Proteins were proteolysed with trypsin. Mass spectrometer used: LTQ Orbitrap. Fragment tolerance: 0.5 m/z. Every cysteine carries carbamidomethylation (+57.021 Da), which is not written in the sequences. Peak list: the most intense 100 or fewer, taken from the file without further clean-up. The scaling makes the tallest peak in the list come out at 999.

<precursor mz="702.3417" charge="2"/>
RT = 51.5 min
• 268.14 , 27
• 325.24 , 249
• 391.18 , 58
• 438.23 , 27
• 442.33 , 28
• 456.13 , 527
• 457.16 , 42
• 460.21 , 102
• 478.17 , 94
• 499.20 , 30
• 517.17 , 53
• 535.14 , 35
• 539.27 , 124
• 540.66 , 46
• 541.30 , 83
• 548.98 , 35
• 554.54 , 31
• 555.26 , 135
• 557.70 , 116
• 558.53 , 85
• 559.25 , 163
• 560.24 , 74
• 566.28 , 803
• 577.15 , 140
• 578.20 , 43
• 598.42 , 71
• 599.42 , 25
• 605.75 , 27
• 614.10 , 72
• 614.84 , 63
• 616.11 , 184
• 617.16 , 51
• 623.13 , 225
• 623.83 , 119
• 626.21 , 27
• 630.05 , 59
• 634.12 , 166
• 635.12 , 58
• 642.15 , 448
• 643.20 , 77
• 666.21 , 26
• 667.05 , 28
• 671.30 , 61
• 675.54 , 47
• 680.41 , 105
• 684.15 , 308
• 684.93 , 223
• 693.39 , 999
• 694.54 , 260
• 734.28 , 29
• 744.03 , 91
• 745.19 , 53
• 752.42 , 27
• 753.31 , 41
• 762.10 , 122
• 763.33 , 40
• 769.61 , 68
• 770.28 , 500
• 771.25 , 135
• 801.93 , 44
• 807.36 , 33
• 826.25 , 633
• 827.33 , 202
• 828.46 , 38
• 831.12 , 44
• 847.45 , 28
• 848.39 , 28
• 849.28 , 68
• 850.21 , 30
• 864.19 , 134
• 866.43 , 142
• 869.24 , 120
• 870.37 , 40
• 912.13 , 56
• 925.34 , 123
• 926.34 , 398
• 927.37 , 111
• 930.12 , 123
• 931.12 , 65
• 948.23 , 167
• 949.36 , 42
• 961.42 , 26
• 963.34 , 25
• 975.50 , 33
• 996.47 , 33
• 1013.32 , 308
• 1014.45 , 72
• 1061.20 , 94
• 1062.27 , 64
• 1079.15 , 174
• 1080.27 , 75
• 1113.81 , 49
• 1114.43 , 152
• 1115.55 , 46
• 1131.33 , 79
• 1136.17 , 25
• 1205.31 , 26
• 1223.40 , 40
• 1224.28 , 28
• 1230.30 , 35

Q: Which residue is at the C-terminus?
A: R = arginine.

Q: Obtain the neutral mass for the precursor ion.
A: 1402.669 Da, obtained as 2 × (m/z − 1.00728).

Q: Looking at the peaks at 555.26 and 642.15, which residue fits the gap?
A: The step is 86.89; serine (S) has residue mass 87.03 and matches it.

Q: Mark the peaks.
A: 268.14: y2, 325.24: y3, 456.13: y4, 555.26: y5, 642.15: y6, 770.28: y7, 869.24: y8, 926.34: y9, 1013.32: y10, 1114.43: y11, 557.70: y11++, 623.13: y12++, 391.18: b4, 478.17: b5, 535.14: b6, 634.12: b7, 762.10: b8, 849.28: b9, 948.23: b10, 1079.15: b11, 1223.40: b13, 753.31: y7-NH3, 460.21: b5-H2O, 517.17: b6-H2O, 616.11: b7-H2O, 1061.20: b11-H2O, 1205.31: b13-H2O, 693.39: precursor-H2O++, 457.16: y4 isotope, 617.16: b7-H2O isotope, 635.12: b7 isotope, 643.20: y6 isotope, 771.25: y7 isotope, 850.21: b9 isotope, 870.37: y8 isotope, 927.37: y9 isotope, 949.36: b10 isotope, 1014.45: y10 isotope, 1080.27: b11 isotope, 1115.55: y11 isotope, 1224.28: b13 isotope

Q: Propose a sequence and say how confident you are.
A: SAMTSGVQSVMGSR[+6.0201]
Confidence: firm
Not ruled out: none